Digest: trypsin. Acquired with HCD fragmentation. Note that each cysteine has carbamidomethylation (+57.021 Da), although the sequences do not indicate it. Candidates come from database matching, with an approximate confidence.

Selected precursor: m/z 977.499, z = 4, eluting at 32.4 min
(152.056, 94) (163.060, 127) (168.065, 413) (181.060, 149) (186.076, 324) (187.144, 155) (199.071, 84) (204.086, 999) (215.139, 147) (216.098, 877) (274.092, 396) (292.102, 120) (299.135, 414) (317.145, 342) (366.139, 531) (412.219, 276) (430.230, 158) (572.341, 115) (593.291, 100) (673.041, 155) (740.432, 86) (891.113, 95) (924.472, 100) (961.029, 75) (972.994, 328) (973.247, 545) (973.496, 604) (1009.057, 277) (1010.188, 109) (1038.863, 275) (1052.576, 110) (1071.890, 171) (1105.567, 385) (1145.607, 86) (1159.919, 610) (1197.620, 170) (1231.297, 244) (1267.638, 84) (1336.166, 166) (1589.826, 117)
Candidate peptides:
#1 SQTLYTVSVSAVHDEGESPPVTAQETTRPVPAPTNLK (prob. 90%)
Mods: none
Monoisotopic mass: 3905.9647 Da
Matched intensity: 67%
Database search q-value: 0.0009
Observed mass: 3905.967 Da
Cleavage: one end was not made by the enzyme
Order not fixed by the main ion series: S1-Q2, S8-V12, D14-E15, G16-E17, P19-V30, P31-A32, P33-K37
Assignments:
(152.056, 94)[?] (163.060, 127)[?] (168.065, 413)[?] (181.060, 149)[?] (186.076, 324)[?] (187.144, 155)[TL-CO internal] (199.071, 84)[b2-NH3] (204.086, 999)[?] (215.139, 147)[TL internal] (216.098, 877)[b2] (274.092, 396)[?] (292.102, 120)[?] (299.135, 414)[b3-H2O] (317.145, 342)[b3] (366.139, 531)[?] (412.219, 276)[b4-H2O] (430.230, 158)[b4] (572.341, 115)[y5] (593.291, 100)[b5] (673.041, 155)[y19+++] (740.432, 86)[y7] (891.113, 95)[y25+++] (924.472, 100)[?] (961.029, 75)[?] (972.994, 328)[p-H2O++++] (973.247, 545)[p-NH3++++] (973.496, 604)[p-NH3++++ isotope] (1009.057, 277)[y19++] (1010.188, 109)[?] (1038.863, 275)[y30+++] (1052.576, 110)[y20++] (1071.890, 171)[y31+++] (1105.567, 385)[y32+++] (1145.607, 86)[y22++] (1159.919, 610)[y33+++] (1197.620, 170)[y34+++] (1231.297, 244)[y35+++] (1267.638, 84)[y24++] (1336.166, 166)[y25++] (1589.826, 117)[?]